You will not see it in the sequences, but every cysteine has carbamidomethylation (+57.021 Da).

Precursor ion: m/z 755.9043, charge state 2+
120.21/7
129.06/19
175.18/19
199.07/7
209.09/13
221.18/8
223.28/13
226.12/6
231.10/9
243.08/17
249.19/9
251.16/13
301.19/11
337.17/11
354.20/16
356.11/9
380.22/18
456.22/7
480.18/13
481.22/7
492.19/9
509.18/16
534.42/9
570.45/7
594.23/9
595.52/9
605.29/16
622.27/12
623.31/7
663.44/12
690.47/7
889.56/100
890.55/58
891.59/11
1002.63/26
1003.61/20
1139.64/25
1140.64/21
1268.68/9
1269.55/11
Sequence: NKEHLPEELVFR
Estimated probability: 99%
Modified residues: none | Formula: C68H107N19O20 | Share of listed intensity explained: 66% | Bonds covered: 8 of 11
Fragment assignments: y7 = 889.56, y7+i = 890.55, y8 = 1002.63, y9 = 1139.64, y9+i = 1140.64, y8+i = 1003.61, y1 = 175.18, b2 = 243.08, b5-17 = 605.29, b4 = 509.18, b3-18 = 354.20, y5 = 663.44, b5 = 622.27, y10 = 1268.68, b10^2 = 595.52, y4 = 534.42, b4-17 = 492.19, Imm-F = 120.21, y9^2 = 570.45, b2-17 = 226.12

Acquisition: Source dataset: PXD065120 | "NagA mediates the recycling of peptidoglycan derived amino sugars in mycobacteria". Sampled organism(s): Mycolicibacterium smegmatis. Experimental condition: material: whole cells; medium: Middlebrook 7H9; time: mid-exponential phase (OD600 0.8); genotype: nagA deletion mutant. The protease here was trypsin. The instrument used was Orbitrap Fusion. Fragments were measured at unit resolution, so match them within 0.5 m/z.